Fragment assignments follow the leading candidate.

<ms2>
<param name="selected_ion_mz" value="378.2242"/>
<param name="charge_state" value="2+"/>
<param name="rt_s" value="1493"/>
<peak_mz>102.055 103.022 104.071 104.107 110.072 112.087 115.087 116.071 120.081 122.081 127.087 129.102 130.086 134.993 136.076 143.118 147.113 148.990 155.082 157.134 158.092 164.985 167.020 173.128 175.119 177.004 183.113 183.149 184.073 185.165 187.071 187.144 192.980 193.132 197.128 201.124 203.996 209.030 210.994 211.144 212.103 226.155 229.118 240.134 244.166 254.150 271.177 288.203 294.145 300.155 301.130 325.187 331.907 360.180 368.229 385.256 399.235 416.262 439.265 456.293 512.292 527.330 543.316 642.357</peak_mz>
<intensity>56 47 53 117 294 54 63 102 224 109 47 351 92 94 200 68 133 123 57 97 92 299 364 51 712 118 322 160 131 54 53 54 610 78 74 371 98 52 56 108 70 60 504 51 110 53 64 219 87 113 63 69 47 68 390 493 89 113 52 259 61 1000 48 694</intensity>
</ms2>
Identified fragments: 175.12 y1 +R; 288.20 y2 +I; 385.26 y3 +P; 456.29 y4 +A; 527.33 y5 +A; 642.36 y6 +D; 229.12 b2 +LD; 300.16 b3 +A; 158.09 y1-NH3; 271.18 y2-NH3; 368.23 y3-NH3; 439.27 y4-NH3; 201.12 a2; 183.15 internal PI-CO; 187.07 internal DA; 211.14 internal PI; 240.13 internal AAP; 112.09 immonium R-NH3
Best candidate: LDAAPIR
Probability: 99%
Precursor mass error: +0.1 ppm; Matched intensity: 49%; Neutral mass: 754.434 Da; Order taken from the database: none

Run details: The sample was sourced from Macrostomum lignano. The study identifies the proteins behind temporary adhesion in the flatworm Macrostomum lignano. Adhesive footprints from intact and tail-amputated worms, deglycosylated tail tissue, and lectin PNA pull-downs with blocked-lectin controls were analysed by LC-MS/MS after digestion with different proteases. The sample: strain: DV1. The sample was digested using trypsin. Instrument: Q Exactive, HCD.